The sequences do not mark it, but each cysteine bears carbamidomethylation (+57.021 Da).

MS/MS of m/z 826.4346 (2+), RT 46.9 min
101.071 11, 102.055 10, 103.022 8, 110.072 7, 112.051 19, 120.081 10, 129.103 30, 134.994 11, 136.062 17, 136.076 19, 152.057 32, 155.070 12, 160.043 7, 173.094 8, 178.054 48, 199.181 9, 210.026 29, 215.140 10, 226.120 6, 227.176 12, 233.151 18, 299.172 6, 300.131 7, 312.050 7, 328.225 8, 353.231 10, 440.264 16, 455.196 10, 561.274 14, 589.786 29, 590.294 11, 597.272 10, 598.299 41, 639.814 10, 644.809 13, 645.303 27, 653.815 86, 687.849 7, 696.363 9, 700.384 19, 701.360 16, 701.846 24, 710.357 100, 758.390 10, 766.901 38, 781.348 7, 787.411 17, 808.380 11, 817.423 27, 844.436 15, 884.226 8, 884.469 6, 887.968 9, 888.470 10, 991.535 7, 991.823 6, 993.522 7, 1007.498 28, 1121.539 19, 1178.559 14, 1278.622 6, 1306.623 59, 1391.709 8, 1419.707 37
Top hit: RPVSPYSGYNGQLLT
Reliability: secure
Other contenders: -
Modified residues: none | Error: +10.9 ppm | Cleavages seen: 11 of 14 | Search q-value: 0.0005 | Source protein: G-protein coupled receptor family C group 5 member C (GPRC5C, Q9NQ84) | Termini: one end was not made by the enzyme
Peak identities: 710.357 (b13++), 653.815 (b12++), 1306.623 (b12+), 766.901 (b14++), 1419.707 (b13+), 589.786 (b11++), 1007.498 (b9+), 817.423 (prec-H2O++), 645.303 (b12-NH3++), 701.846 (b13-NH3++), 136.076 (imm(Y)), 700.384 (b6+), 1121.539 (b10+), 233.151 (y2+), 787.411 (b7+), 440.264 (b4+), 844.436 (b8+), 561.274 (b10++), 1178.559 (b11+), 644.809 (b12-H2O++), 227.176 (internal LL), 101.071 (imm(Q)), 215.140 (y2-H2O+), 758.390 (b14-NH3++), 102.055 (y1-H2O+), 353.231 (b3+), 199.181 (internal LL-CO), 1391.709 (a13+), 328.225 (y3-H2O+), 300.131 (internal NGQ), 1278.622 (a12+), 299.172 (internal GQL)

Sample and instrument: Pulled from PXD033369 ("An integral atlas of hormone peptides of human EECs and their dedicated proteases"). The sample under study is from Homo sapiens. Experimental condition: genotype: PCSK2 knockout. Proteins were subjected to digestion with trypsin. Note that the instrument was Orbitrap Exploris 480.